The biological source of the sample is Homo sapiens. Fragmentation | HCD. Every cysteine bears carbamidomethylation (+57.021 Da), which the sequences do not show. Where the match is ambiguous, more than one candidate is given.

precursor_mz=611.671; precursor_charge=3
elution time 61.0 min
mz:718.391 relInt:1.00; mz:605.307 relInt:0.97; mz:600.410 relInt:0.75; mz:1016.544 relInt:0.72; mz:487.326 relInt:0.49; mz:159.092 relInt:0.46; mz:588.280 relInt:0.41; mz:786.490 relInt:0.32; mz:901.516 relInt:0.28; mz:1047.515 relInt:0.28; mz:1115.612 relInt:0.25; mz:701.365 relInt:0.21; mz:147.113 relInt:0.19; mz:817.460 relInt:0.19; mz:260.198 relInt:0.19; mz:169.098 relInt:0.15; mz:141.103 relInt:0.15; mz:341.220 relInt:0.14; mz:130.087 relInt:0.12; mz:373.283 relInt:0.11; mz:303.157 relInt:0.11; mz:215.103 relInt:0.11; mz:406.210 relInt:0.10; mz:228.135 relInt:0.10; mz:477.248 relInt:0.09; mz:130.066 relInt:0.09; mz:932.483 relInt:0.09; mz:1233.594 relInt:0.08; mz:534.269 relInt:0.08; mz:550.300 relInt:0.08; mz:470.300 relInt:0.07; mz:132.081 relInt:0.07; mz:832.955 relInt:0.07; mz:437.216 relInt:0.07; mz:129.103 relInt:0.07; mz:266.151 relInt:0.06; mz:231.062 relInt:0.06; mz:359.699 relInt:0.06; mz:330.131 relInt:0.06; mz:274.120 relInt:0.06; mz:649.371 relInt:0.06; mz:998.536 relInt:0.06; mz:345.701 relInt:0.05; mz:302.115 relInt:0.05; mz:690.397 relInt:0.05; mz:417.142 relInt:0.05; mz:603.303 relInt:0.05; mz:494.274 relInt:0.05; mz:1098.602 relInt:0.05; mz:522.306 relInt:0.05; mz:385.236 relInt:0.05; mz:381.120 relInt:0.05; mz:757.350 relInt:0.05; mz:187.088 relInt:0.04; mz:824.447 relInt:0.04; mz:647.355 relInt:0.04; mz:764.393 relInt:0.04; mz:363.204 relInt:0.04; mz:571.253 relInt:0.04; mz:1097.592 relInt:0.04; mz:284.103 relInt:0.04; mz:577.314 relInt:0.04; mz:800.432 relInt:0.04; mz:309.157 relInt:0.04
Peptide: APPPNQIVDDWLNLLK, 98%
Theoretical neutral mass: 1831.9832 Da; Bond coverage: 14 of 15; Species: Homo sapiens; Neutral mass: 1831.991 Da; Order taken from the database: A1-P2
Explained peaks: 147.113 y1 +K; 260.198 y2 +L; 373.283 y3 +L; 487.326 y4 +N; 600.410 y5 +L; 786.490 y6 +W; 901.516 y7 +D; 1016.544 y8 +D; 1115.612 y9 +V; 832.955 y14²⁺; 169.098 b2 +AP; 266.151 b3 +P; 363.204 b4 +P; 477.248 b5 +N; 605.307 b6 +Q; 718.391 b7 +I; 817.460 b8 +V; 932.483 b9 +D; 1047.515 b10 +D; 1233.594 b11 +W; 129.103 y1-H2O; 130.087 y1-NH3; 470.300 y4-NH3; 385.236 y6-NH3²⁺; 998.536 y8-H2O; 824.447 y14-NH3²⁺; 588.280 b6-NH3; 701.365 b7-NH3; 800.432 b8-NH3; 141.103 a2; 577.314 a6; 690.397 a7; 215.103 internal VD; 228.135 internal LN; 231.062 internal DD; 274.120 internal DW-CO; 302.115 internal DW; 309.157 internal PPN; 330.131 internal VDD; 341.220 internal QIV; 406.210 internal PPPN; 417.142 internal DDW; 437.216 internal PPNQ; 534.269 internal PPPNQ; 550.300 internal PPNQI; 647.355 internal PPPNQI; 649.371 internal PPNQIV; 159.092 W immonium